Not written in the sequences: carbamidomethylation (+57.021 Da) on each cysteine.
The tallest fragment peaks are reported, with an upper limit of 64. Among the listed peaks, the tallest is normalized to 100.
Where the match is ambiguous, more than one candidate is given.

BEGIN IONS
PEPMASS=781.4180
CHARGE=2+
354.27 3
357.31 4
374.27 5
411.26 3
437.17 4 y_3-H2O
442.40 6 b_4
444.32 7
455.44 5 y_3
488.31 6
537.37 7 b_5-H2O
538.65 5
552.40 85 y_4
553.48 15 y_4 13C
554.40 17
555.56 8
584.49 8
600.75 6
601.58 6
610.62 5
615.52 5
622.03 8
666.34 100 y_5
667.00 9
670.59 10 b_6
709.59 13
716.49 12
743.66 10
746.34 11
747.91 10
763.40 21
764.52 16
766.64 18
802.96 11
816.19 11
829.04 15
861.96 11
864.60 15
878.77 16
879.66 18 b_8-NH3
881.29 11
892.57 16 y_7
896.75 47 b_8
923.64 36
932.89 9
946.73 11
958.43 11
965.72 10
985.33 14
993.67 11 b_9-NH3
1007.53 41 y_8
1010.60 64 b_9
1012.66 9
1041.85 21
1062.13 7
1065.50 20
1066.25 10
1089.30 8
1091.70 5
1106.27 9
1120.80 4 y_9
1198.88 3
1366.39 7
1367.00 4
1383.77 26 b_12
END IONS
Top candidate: TLNLIDILNPYLC
Reliability: 99%
Competing matches: n/a
Mods: only the fixed ones
Precursor mass error: -0.5 ppm
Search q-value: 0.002
Species: Staphylococcus aureus
Neutral mass: 1560.821 Da
Order not shown by the fragments: T1-L4, Y11-L12

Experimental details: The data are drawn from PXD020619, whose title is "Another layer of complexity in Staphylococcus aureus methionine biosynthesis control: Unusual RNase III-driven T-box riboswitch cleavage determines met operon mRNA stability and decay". Origin (species): Staphylococcus aureus subsp. aureus str. Newman. Experimental condition: strain: Newman; material: cells; medium: chemically defined medium without methionine; treatment: methionine addition after methionine deprivation; dose: 10 mM methionine. The protease used was trypsin. Low-resolution MS/MS; allow 0.5 m/z on fragment masses.